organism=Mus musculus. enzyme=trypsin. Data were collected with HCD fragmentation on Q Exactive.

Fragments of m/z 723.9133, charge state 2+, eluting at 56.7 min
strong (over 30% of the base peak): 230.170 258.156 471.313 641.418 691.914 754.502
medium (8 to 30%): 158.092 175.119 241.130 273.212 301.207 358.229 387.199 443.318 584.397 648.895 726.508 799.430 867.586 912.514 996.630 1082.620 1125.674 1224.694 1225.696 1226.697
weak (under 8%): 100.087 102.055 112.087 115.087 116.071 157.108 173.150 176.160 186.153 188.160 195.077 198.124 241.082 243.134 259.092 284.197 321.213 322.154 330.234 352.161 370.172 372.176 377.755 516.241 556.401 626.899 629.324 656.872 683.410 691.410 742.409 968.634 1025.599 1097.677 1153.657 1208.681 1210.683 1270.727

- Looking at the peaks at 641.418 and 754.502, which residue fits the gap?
  The gap is 113.084, which matches leucine or isoleucine (L/I), residue mass 113.084.

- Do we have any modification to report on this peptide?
  Yes, the following: a TMT 6/10/11-plex tag on the N-terminus and oxidation on M10.

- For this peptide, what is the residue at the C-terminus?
  It is arginine (R).

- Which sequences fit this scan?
  (tmt)-AGLLGLLEEM(ox)R
Assignment confidence: 99%
Other contenders: none in contention

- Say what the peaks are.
  102.055 imm(E), 112.087 imm(R-NH3), 157.108 y1-H2O, 158.092 y1-NH3, 175.119 y1, 230.170 cleaved tag, 258.156 y2-CH4SO, 273.212 a1, 284.197 int. GLL, 301.207 b1, 322.154 y2, 330.234 a2, 358.229 b2, 372.176 int. LEE, 387.199 y3-CH4SO, 443.318 a3, 471.313 b3, 516.241 y4-CH4SO, 556.401 a4, 584.397 b4, 629.324 y5-CH4SO, 641.418 b5, 691.914 parent-CH4SO++, 726.508 a6, 742.409 y6-CH4SO, 754.502 b6, 799.430 y7-CH4SO, 867.586 b7, 912.514 y8-CH4SO, 968.634 a8, 996.630 b8, 1025.599 y9-CH4SO, 1082.620 y10-CH4SO, 1097.677 a9, 1125.674 b9

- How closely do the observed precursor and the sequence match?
  +0.4 ppm, based on a calculated m/z of 723.9130.

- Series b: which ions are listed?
  b1, b2, b3, b4, b5, b6, b7, b8 and b9.

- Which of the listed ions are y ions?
  y1 and y2.

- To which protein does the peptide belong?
  Myosin-2 (Myh2, G3UW82), residues 774 to 784; it is shared, with other genes numbering 5.